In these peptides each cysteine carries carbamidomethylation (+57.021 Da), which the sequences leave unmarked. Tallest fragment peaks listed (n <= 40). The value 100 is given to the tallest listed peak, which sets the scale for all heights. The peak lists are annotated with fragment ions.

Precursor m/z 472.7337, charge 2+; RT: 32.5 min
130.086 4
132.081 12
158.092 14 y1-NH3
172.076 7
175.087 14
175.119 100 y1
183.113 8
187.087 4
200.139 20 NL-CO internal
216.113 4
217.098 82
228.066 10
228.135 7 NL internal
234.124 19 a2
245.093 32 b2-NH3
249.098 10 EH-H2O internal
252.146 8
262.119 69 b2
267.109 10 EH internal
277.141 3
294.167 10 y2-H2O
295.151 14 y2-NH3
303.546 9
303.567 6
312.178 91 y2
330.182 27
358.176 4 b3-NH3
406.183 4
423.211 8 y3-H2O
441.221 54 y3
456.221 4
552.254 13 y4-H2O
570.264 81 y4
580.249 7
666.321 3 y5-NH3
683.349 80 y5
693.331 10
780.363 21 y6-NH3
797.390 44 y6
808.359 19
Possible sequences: {"FNLEEHR": "99%"}
Formula: C41H61N13O13 | Error: +1.8 ppm | Explained intensity: 74% | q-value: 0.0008 | Protein: Histidine-rich glycoprotein (hrg, A0A915VF08) | Location: 247-253 | Measured neutral mass: 943.453 Da | Peptide ends: one end was not made by the enzyme

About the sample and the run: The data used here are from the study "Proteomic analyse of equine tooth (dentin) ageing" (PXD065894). Source species: Equus caballus. Conditions of this sample: material: dentin. Proteins were proteolysed with trypsin. Measurements were performed with Q Exactive HF as the instrument.